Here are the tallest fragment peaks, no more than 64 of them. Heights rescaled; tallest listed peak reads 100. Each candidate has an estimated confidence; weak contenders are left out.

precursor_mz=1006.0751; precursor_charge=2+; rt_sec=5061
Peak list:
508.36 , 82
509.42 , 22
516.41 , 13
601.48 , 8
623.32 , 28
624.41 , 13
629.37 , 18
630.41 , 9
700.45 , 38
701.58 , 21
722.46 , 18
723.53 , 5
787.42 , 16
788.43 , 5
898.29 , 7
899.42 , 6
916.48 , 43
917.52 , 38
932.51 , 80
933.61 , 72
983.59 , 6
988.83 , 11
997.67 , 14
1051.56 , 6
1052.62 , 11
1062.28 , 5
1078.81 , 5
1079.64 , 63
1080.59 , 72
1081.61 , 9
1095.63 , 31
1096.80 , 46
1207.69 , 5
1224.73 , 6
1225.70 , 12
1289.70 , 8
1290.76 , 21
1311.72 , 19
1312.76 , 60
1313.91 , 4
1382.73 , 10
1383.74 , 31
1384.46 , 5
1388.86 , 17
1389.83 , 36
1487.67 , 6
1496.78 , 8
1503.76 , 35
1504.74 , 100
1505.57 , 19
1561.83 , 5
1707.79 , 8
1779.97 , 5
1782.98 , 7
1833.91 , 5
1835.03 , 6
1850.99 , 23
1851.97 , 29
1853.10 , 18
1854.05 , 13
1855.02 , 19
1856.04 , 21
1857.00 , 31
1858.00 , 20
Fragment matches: y2 508.36 | y3 623.32 | y4 722.46 | y6 932.51 | y7 1095.63 | y8 1224.73 | y9 1311.72 | y10 1382.73 | b2 516.41 | b3 629.37 | b4 700.45 | b5 787.42 | b6 916.48 | b7 1079.64 | b9 1289.70 | b10 1388.86 | b11 1503.76 | y8-NH3 1207.69 | a3 601.48 | a7 1051.56 | y2 iso1 509.42 | y3 iso1 624.41 | b3 iso1 630.41 | b4 iso1 701.58 | y4 iso1 723.53 | b5 iso1 788.43
Leading candidate: [+304.2071]-PNLASEYPLVDGK[+304.2071]
Posterior probability: 99%
Modified residues: a TMTpro tag on the N-terminus and a TMTpro tag on K13 | Formula: C79[13C]14H149N17[15N]4O27 | Calculated monoisotopic mass: 2010.1283 Da | Explained intensity: 43% | Bond coverage: 9 of 12 | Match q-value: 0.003 | Source protein: Hydroxymethylglutaryl-CoA synthase, mitochondrial (Hmgcs2, P54869)

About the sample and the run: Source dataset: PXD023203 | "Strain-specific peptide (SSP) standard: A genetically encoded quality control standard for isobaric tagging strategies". The specimen is from Mus musculus. Sample details: material: liver; mixed channels: liver from 8 mouse strains (129S1/SvImJ, A/J, C57BL/6J, CAST/EiJ, NOD/ShiLtJ, NZO/HlLtJ, PWK/PhJ, WSB/EiJ). Peptides were produced with trypsin as the protease. The instrument was Orbitrap Eclipse, and the fragmentation method was CID. Fragment m/z values are accurate only to about 0.5.